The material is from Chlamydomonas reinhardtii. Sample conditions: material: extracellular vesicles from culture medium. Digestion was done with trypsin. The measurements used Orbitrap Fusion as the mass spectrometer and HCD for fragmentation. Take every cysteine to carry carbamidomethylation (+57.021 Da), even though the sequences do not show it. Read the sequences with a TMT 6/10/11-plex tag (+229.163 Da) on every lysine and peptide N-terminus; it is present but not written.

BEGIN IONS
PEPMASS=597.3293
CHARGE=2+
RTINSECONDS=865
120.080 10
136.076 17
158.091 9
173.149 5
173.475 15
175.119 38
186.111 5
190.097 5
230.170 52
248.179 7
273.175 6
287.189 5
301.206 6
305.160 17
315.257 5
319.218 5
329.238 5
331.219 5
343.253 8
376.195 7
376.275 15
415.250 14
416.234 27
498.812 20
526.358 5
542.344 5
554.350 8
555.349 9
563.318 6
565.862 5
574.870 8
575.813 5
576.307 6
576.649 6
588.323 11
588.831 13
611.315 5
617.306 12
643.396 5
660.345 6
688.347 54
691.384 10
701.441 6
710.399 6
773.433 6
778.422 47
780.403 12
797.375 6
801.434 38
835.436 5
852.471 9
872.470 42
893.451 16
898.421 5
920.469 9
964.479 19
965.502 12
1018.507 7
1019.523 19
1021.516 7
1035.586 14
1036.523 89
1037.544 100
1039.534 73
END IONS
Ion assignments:
- 175.119: y1
- 691.384: y7
- 778.422: y8
- 893.451: y9
- 301.206: b1
- 416.234: b2
- 617.306: b5
- 688.347: b6
- 801.434: b7
- 872.470: b8
- 1019.523: b9
- 158.091: y1-NH3
- 305.160: y2-NH3
- 376.195: y3-NH3
- 773.433: a7
- 588.323: precursor-H2O^2
- 120.080: F immonium
- 230.170: whole tag
Assignment: ADSGGAIAFR
Conf.: 99%
Modified residues: only the fixed ones | Chemical formula: C49[13C]4H85N14[15N]O16 | Share of listed intensity explained: 41% | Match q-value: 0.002 | Source protein: Uncharacterized protein (CHLRE_17g728450v5, A0A2K3CQT5) | Position in protein: 1570-1579 | Organism: Chlamydomonas reinhardtii | Observed mass: 1192.644 Da | Order not fixed by the main ion series: none